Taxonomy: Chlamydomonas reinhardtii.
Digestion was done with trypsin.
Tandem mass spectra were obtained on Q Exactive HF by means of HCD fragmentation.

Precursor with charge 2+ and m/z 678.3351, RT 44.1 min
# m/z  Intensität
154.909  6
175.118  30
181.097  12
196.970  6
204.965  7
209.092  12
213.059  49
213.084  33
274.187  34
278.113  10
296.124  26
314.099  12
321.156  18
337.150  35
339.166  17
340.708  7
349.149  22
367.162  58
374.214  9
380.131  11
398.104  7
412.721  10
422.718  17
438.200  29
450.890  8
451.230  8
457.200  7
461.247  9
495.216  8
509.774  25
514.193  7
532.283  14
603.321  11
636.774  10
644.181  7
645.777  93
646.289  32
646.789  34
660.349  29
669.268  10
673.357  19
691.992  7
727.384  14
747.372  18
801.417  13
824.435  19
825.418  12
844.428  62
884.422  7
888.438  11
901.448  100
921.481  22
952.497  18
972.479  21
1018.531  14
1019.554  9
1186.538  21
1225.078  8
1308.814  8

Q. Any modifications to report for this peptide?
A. Nope.

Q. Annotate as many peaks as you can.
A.
175.12 → y1
209.09 → b2-NH3
296.12 → b3-NH3
367.16 → b4-NH3
374.21 → y4
422.72 → y10++
438.20 → b5-NH3
451.23 → y11++
495.22 → b6-NH3
532.28 → y6
603.32 → y7
660.35 → y8
747.37 → y9
844.43 → y10
884.42 → y11-NH3
901.45 → y11
972.48 → y12

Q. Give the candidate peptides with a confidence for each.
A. QPSAAGPSGASAGAAR (0.99)

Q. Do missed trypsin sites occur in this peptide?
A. The peptide contains none.

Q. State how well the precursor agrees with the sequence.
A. Calculated m/z: 678.3367; error: -2.4 ppm.

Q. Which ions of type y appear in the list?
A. y1, y4, y6, y7, y8, y9, y10, y11 and y12.